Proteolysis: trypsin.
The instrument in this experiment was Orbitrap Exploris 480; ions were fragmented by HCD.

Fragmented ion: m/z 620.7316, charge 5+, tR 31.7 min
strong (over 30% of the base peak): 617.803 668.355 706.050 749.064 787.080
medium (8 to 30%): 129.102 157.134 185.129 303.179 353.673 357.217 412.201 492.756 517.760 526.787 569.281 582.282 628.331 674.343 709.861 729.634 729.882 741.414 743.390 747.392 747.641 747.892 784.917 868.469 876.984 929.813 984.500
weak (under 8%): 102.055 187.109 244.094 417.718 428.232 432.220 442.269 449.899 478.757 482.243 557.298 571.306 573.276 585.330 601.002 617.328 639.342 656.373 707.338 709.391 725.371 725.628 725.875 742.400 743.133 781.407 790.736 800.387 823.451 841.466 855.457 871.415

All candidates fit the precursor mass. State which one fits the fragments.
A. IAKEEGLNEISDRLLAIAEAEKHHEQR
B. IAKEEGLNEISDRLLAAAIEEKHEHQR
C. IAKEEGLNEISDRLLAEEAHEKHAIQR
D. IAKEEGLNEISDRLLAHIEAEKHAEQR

(A)

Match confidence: high
Peaks accounted for: 668.355 (y17³⁺); 706.050 (y18³⁺); 617.803 (y10²⁺); 749.064 (y19³⁺); 787.080 (y20³⁺); 876.984 (b16²⁺); 582.282 (y9²⁺); 517.760 (y8²⁺); 709.861 (y12²⁺); 674.343 (y11²⁺); 628.331 (b6); 353.673 (y5²⁺); 569.281 (y4); 784.917 (b14²⁺); 303.179 (y2); 741.414 (b7); 984.500 (b9); 492.756 (b9²⁺); 157.134 (a2); 929.813 (y24³⁺); 868.469 (b16-NH3²⁺); 412.201 (y10³⁺); 185.129 (b2); 102.055 (immonium E); 639.342 (y16³⁺); 449.899 (y11³⁺); 855.457 (b8); 573.276 (y9-H2O²⁺); 417.718 (y6²⁺); 841.466 (b15²⁺); 432.220 (y3); 482.243 (y7²⁺); 244.094 (int. NE); 428.232 (b8²⁺); 601.002 (y15³⁺); 571.306 (b5); 442.269 (b4); 617.328 (p-NH3⁵⁺)